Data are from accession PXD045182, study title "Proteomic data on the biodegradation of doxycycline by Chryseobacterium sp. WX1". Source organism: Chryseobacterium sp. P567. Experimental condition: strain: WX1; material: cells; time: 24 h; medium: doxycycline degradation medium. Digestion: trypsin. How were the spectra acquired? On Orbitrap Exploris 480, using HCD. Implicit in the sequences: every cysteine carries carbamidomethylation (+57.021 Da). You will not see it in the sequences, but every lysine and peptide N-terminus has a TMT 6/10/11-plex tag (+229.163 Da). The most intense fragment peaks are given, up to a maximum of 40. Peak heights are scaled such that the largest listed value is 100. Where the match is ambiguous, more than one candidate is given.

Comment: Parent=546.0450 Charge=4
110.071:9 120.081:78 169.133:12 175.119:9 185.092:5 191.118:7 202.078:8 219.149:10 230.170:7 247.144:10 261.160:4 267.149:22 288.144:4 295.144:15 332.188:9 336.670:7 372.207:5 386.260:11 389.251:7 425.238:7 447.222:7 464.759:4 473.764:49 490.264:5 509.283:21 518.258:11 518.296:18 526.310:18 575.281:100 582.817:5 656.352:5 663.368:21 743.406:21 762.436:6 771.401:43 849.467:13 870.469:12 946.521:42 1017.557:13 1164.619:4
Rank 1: CGAGPVVFFAPSVHHTIR
Confidence in the match: very high
Lower-ranked matches: none in contention
Modified residues: only the fixed ones
Elemental formula: C97[13C]4H154N27[15N]O24S
Monoisotopic mass: 2180.1516 Da
Error: -0.3 ppm
Matched intensity: 86%
Identified fragments:
110.071:9[imm H] 120.081:78[imm F] 169.133:12[?] 175.119:9[y1] 185.092:5[internal PS] 191.118:7[?] 202.078:8[?] 219.149:10[internal VF-CO] 230.170:7[whole tag] 247.144:10[internal VF] 261.160:4[?] 267.149:22[internal FF-CO] 288.144:4[?] 295.144:15[internal FF] 332.188:9[y5^2] 336.670:7[?] 372.207:5[?] 386.260:11[?] 389.251:7[y3] 425.238:7[y7^2] 447.222:7[b2] 464.759:4[y8-H2O^2] 473.764:49[y8^2] 490.264:5[a3] 509.283:21[y9^2] 518.258:11[b3] 518.296:18[?] 526.310:18[y4] 575.281:100[b4] 582.817:5[y10^2] 656.352:5[y11^2] 663.368:21[y5] 743.406:21[a6] 762.436:6[y6] 771.401:43[b6] 849.467:13[y7] 870.469:12[b7] 946.521:42[y8] 1017.557:13[?] 1164.619:4[?]